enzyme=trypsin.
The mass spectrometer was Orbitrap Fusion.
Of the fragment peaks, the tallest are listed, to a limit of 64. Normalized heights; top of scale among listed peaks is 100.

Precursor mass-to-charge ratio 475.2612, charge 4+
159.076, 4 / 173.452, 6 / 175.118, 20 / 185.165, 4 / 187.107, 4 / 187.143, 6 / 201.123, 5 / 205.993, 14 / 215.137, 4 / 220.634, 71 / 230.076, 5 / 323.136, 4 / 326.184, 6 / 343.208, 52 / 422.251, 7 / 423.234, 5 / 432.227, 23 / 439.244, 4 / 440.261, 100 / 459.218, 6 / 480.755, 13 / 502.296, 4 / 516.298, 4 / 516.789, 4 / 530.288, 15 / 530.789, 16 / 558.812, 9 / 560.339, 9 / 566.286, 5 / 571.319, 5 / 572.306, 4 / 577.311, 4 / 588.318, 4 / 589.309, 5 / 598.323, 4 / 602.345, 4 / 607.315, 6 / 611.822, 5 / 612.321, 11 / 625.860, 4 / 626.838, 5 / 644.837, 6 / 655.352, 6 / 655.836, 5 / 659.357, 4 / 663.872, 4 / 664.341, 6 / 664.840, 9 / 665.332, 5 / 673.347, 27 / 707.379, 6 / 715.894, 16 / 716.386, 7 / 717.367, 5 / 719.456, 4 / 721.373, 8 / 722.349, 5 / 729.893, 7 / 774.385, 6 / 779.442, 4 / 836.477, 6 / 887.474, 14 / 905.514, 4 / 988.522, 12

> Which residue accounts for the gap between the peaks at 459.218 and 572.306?
The two peaks differ by 113.088; this matches leucine or isoleucine (L/I), residue mass 113.084.

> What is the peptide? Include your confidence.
{"DNKTLGQFRLDGIPPAR": "almost certain, 99%"}

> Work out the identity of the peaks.
| m/z | ion |
|---|---|
| 175.118 | y1 |
| 187.143 | int TL-CO |
| 215.137 | int TL |
| 220.634 | y4++ |
| 230.076 | b2 |
| 326.184 | y3-NH3 |
| 343.208 | y3 |
| 422.251 | y4-H2O |
| 423.234 | y4-NH3 |
| 440.261 | y4 |
| 459.218 | b4 |
| 530.789 | b9++ |
| 571.319 | y10++ |
| 572.306 | b5 |
| 626.838 | y11-NH3++ |
| 644.837 | b11++ |
| 655.352 | y12-NH3++ |
| 663.872 | y12++ |
| 664.341 | b12-H2O++ |
| 664.840 | b12-NH3++ |
| 673.347 | b12++ |
| 707.379 | y7-H2O |
| 721.373 | b13-NH3++ |
| 729.893 | b13++ |

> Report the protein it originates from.
Chaperone protein DnaK (dnaK, A0A3E2VLI7, Enterocloster citroniae), residues 423 to 439 (other genes whose proteins hold it: 2).

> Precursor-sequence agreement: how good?
Computed m/z 475.2615, giving -0.7 ppm error.

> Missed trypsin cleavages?
2 missed, following K3 and R9.

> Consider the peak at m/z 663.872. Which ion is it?
m/z 663.872, ion y12++, the last 12 residues (GQFRLDGIPPAR), charge 2+.